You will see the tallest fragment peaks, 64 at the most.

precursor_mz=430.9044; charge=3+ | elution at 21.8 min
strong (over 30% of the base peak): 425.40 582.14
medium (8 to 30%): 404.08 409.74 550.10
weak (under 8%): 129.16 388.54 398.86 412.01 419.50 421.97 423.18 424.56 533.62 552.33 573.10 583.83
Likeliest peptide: KPRIPM[Oxidation]ETFR
P(correct): 99%
Not ruled out: none close
Mods: oxidation on M6 | Molecular formula: C57H95N17O15S | Monoisotopic mass: 1289.6914 Da | Mass error: -0.0 ppm | Intensity explained: 41% | Cleavages seen: 3 of 9 | Observed mass: 1289.691 Da | Order taken from the database: R3-I4, P5-R10
What each peak is: 398.86: y6^2; 533.62: y8^2; 582.14: y9^2; 550.10: b9-18^2

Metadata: Sample conditions: run type: standard; material: synthetic tryptic peptide pool. The measurements used Orbitrap Fusion ETD as the mass spectrometer and CID for fragmentation. Fragment masses are of low resolution, good to about 0.5 m/z. These are synthetic peptides, not a digest.